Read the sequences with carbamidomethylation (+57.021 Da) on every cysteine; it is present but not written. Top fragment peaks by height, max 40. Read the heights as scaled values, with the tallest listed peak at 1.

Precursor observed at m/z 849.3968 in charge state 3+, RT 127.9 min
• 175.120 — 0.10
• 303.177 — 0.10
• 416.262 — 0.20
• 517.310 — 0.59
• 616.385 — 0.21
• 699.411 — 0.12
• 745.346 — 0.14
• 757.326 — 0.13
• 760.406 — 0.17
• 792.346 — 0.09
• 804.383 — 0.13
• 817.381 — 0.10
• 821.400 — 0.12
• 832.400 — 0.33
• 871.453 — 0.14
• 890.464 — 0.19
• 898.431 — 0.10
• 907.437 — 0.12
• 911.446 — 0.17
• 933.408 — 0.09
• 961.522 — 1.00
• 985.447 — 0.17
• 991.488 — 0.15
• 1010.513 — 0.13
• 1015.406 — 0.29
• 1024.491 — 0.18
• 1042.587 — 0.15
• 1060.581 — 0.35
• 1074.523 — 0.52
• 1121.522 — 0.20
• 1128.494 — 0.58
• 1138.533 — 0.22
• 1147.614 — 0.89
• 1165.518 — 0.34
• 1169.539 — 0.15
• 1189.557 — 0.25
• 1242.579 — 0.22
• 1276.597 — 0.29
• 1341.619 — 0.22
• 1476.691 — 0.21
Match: FLQTSGWSVAESDNNM(ox)M(ox)VTLQR (confidence 90%)
Mods: oxidation on M16 and oxidation on M17 | Molecular formula: C107H168N30O38S2 | Calculated monoisotopic mass: 2545.1577 Da | Bond coverage: 9 of 21 | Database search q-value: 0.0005 | Neutral mass: 2545.169 Da
Fragment annotation:
* 175.120 = y1
* 303.177 = y2
* 416.262 = y3
* 517.310 = y4
* 616.385 = y5
* 699.411 = y6-64
* 907.437 = b8
* 985.447 = y17^2
* 1024.491 = y8
* 1121.522 = y9-17
* 1138.533 = y9
* 1189.557 = b11-17
* 1276.597 = b12-17

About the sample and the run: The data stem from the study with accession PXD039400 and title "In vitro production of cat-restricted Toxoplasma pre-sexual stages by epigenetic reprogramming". Species in the dataset: Homo sapiens and Toxoplasma gondii RH. Experimental condition: strain: RH AP2XII-1 mAID / AP2XI-2 mAID; material: infected human foreskin fibroblast cells; genotype: AP2XII-1 and AP2XI-2 conditional double knockdown (auxin-inducible degron); treatment: indole-3-acetic acid (AP2 depletion); time: 48 h; medium: DMEM with 10% fetal bovine serum. Enzyme used for proteolysis: trypsin. Measurements were performed with Q Exactive HF as the instrument.